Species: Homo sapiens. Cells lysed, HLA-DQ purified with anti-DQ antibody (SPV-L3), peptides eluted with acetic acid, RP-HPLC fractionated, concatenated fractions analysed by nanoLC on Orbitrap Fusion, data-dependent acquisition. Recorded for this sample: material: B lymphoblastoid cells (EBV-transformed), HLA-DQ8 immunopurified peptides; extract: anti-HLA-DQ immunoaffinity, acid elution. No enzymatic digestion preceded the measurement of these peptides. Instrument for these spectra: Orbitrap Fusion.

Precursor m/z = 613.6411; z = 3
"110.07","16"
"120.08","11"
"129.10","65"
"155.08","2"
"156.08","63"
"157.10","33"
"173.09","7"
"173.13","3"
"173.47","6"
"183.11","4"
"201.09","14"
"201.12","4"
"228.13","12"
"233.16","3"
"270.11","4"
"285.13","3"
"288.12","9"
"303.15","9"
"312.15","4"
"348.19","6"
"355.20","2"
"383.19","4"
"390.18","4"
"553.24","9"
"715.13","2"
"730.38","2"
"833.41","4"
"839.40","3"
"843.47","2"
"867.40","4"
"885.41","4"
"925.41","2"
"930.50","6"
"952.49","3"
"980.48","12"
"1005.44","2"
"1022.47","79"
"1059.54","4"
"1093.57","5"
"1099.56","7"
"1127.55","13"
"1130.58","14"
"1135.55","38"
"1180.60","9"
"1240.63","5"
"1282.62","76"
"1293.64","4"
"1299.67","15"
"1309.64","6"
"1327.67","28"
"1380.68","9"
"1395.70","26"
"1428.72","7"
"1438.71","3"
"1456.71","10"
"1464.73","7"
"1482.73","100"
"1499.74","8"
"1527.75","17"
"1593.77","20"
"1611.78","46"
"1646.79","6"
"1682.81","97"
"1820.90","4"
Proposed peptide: GVAESLFLPRTDYSFH
P(correct): 99%
Modifications: none; Elemental formula: C85H123N21O25; Mass error: +0.9 ppm; Matched intensity: 77%; Bond coverage: 12 of 15; Protein match: HLA class II histocompatibility antigen, DP alpha 1 chain (HLA-DPA1, P20036); Species: Homo sapiens; Measured neutral mass: 1837.901 Da; Order not shown by the fragments: G1-V2, R10-D12
Assigned peaks: 1482.73 [y12] | 1682.81 [y14] | 1022.47 [y8] | 1282.62 [y10] | 129.10 [a2] | 156.08 [y1] | 1611.78 [y13] | 1135.55 [y9] | 157.10 [b2] | 1395.70 [y11] | 1593.77 [y13-H2O] | 110.07 [Imm-H] | 201.09 [internal-AE] | 228.13 [b3] | 120.08 [Imm-F] | 303.15 [y2] | 553.24 [y4] | 288.12 [internal-AES] | 1464.73 [y12-H2O] | 173.09 [internal-AE-CO] | 348.19 [internal-SLF] | 270.11 [internal-AES-H2O] | 183.11 [internal-SL-H2O] | 390.18 [y3] | 833.41 [b15-H2O^2] | 201.12 [internal-SL] | 173.13 [internal-SL-CO] | 285.13 [y2-H2O] | 1005.44 [y8-NH3] | 925.41 [y7]